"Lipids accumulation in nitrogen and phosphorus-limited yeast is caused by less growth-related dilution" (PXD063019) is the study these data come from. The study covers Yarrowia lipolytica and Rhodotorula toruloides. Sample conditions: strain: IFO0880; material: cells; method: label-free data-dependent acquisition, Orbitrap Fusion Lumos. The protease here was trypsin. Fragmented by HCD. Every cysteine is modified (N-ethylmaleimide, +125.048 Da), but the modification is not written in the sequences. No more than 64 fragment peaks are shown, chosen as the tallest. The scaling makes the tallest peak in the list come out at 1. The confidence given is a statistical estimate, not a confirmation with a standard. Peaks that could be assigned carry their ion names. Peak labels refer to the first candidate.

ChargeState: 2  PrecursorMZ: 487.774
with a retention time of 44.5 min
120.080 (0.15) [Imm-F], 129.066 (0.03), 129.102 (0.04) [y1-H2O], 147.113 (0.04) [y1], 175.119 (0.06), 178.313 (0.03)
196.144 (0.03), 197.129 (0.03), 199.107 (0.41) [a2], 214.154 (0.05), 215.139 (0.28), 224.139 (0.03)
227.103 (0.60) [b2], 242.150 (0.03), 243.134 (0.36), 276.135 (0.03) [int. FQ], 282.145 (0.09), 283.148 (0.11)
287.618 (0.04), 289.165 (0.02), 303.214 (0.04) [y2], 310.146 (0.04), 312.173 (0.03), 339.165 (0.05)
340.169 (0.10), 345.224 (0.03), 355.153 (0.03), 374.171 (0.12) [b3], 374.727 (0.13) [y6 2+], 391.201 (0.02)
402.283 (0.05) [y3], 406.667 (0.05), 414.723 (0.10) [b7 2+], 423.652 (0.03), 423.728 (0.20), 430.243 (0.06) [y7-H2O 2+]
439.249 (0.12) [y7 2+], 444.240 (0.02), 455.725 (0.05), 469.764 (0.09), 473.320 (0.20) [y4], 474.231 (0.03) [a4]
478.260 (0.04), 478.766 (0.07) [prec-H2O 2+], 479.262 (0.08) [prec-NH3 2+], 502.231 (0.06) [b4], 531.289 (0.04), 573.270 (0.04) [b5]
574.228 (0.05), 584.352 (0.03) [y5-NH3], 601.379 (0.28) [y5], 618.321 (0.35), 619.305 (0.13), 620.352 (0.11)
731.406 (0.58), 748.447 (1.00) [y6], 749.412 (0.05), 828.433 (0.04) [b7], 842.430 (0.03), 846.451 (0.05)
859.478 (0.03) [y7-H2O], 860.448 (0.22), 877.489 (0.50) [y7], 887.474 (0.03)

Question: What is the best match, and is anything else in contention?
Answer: PEFQAVRK [99%]

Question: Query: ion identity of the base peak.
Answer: m/z 748.447 is identified as y6, representing the last 6 residues (FQAVRK), charge 1+.